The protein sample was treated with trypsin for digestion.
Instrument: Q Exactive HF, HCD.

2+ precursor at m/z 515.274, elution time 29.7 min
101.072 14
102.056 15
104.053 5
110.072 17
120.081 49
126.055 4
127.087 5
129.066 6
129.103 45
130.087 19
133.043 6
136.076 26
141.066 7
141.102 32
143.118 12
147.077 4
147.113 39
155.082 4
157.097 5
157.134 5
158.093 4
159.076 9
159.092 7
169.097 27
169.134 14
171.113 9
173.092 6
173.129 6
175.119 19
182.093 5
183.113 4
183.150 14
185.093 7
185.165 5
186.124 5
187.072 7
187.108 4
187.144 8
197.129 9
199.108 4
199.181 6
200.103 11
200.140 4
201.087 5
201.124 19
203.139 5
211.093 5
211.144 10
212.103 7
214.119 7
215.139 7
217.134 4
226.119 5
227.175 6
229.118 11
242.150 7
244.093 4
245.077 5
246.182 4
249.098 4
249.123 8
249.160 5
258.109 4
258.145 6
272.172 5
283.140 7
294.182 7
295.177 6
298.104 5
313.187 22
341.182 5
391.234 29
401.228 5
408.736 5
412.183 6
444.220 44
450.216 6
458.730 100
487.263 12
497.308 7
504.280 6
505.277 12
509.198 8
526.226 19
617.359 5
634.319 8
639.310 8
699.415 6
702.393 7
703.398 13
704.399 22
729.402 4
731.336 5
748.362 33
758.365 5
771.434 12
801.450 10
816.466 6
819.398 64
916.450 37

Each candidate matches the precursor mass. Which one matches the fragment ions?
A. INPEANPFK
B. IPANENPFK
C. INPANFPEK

B
Count the b and y ions that match: 7 for A, 11 for B and 4 for C.

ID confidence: 99%
Ions assigned: 458.730: y8++; 819.398: y7+; 120.081: imm. F; 129.103: y1-H2O+; 147.113: y1+; 916.450: y8+; 748.362: y6+; 391.234: y3+; 130.087: y1-NH3+; 526.226: int(PANEN); 102.056: imm. E; 183.150: a2+; 505.277: y4+; 487.263: y4-H2O+; 211.144: b2+; 634.319: y5+; 639.310: b6+; 294.182: y2+; 283.140: int(PAN); 450.216: y8-NH3++; 412.183: int(PANE); 731.336: y6-NH3+